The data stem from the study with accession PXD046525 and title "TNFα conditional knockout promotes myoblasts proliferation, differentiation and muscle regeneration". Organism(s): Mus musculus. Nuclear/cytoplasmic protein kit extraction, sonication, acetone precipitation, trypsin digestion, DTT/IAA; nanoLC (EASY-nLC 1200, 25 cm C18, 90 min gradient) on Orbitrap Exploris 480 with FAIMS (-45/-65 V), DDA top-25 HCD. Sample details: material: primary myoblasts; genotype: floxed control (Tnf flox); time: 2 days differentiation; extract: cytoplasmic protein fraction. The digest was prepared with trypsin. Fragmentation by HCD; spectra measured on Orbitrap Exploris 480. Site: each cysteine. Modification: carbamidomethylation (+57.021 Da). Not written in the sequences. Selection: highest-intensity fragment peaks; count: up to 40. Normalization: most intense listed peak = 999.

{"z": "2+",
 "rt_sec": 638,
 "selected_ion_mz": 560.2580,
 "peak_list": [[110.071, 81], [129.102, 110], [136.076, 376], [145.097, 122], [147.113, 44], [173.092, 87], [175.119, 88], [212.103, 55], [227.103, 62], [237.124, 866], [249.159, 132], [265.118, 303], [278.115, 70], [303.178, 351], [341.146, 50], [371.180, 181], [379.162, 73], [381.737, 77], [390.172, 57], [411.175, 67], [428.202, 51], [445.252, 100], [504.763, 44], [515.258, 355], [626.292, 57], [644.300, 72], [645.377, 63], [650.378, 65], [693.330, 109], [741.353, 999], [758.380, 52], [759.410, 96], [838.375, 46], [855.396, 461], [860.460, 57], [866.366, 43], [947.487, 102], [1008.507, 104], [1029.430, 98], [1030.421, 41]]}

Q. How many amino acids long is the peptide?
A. Residue count: 9.

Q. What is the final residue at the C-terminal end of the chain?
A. R, arginine.

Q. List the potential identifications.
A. TYNPEPDQR (firm, 99%)

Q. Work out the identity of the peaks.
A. 741.353 y6, 237.124 a2, 855.396 y7, 136.076 imm. Y, 515.258 y4, 303.178 y2, 265.118 b2, 371.180 y6++, 175.119 y1, 379.162 b3, 644.300 y5, 278.115 internal-YN, 227.103 internal-PE, 626.292 y5-H2O, 212.103 internal-NP, 428.202 y7++, 341.146 internal-NPE, 838.375 y7-NH3

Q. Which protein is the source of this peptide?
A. Tripeptidyl-peptidase 1 (Tpp1, O89023), residues 20 to 28.

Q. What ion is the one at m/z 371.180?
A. m/z 371.180 is y6++: the last 6 residues (PEPDQR), charge 2+.

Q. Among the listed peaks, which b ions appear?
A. b2 and b3.